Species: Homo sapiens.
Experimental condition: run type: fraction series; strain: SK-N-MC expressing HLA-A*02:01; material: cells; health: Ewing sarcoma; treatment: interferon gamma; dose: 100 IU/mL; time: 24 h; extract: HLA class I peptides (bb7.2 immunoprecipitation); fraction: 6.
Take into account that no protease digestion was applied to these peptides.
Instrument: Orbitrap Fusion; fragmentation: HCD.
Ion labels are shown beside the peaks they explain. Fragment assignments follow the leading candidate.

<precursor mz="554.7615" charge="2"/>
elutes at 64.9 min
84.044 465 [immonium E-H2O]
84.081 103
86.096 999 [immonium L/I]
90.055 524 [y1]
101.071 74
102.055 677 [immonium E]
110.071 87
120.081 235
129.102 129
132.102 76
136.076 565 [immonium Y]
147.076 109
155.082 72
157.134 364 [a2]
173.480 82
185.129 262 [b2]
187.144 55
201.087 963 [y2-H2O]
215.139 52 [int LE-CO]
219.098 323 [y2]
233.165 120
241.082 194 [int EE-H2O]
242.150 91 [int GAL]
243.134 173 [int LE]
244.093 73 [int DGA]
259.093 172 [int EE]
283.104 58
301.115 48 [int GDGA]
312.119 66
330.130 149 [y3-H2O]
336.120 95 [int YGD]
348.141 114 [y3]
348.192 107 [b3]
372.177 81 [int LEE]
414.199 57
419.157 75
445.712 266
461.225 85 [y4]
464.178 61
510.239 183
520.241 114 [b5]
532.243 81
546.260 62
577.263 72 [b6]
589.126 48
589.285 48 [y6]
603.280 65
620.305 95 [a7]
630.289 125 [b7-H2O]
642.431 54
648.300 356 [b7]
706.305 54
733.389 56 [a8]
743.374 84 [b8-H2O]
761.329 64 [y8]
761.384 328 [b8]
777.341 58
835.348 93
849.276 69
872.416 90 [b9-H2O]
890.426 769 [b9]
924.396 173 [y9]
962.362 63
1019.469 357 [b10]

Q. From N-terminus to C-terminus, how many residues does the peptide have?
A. Its length is 11 residues.

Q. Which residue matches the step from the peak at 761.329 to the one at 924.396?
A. Here the gap is 163.067, a match for tyrosine (Y) with its residue mass of 163.063.

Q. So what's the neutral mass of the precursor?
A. A neutral mass of 1107.508 Da follows from (m/z − 1.00728) × 2.

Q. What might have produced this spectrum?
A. ALYGDGALEEA (prob. 0.99)

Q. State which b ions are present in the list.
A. b2, b3, b5, b6, b7, b8, b9 and b10.

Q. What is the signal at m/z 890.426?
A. Assignment for m/z 890.426: b9, i.e. the first 9 residues (ALYGDGALE), charge 1+.

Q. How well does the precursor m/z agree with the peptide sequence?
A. Theoretical m/z 554.7615; mass error 0.0 ppm.

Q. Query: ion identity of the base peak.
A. Peak at m/z 86.096, assigned immonium L/I: the immonium ion of leucine or isoleucine.